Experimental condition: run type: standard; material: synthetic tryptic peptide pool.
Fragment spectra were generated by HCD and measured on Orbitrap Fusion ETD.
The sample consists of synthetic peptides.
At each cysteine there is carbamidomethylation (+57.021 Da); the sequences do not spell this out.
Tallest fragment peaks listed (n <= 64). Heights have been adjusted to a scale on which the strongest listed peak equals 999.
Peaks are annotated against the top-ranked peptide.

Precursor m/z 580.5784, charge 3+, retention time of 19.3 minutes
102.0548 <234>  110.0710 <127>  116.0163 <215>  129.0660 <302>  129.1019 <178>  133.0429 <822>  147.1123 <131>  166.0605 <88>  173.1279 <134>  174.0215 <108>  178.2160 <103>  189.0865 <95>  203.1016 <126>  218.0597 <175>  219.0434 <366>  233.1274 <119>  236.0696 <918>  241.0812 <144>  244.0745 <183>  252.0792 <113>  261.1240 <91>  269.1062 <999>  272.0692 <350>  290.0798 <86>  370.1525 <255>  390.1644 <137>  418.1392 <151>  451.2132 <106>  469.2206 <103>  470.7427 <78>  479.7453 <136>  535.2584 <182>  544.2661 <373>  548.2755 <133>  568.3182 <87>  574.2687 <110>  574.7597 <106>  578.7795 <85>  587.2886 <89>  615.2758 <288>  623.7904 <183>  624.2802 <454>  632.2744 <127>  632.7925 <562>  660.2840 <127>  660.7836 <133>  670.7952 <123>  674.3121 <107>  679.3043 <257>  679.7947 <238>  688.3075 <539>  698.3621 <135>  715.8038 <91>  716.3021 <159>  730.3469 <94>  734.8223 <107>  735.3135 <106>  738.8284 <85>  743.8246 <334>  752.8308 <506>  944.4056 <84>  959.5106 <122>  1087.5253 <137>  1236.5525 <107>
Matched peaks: y(2) +CG at 236.0696, b(2) +MH at 269.1062, b(3) +T at 370.1525, b(4) +V at 469.2206, b(6) +KT at 698.3621, b(8)^2+ +PY at 479.7453, b(9) +E at 1087.5253, b(9)^2+ at 544.2661, b(10)^2+ +C at 624.2802, b(11)^2+ +Q at 688.3075, b(12)^2+ +E at 752.8308, y(2)-H2O at 218.0597, b(4)-H2O at 451.2132, b(8)-H2O^2+ at 470.7427, b(9)-H2O^2+ at 535.2584, b(10)-H2O^2+ at 615.2758, b(11)-H2O^2+ at 679.3043, b(11)-NH3^2+ at 679.7947, b(12)-H2O^2+ at 743.8246, int(PY-CO) at 233.1274, int(PY) at 261.1240, int(EC-H2O) at 272.0692, int(EC) at 290.0798, int(PYE) at 390.1644, int(ECQ) at 418.1392, Imm-E at 102.0548, Imm-H at 110.0710, Imm-C(cam) at 133.0429
Proposed sequence: MHTVKTPYECQECG (99%)
Calculated mass: 1738.7113 Da
Mass error: +1.2 ppm
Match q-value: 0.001
Residues the ladder does not order: M1-H2, K5-T6, P7-Y8, C13-G14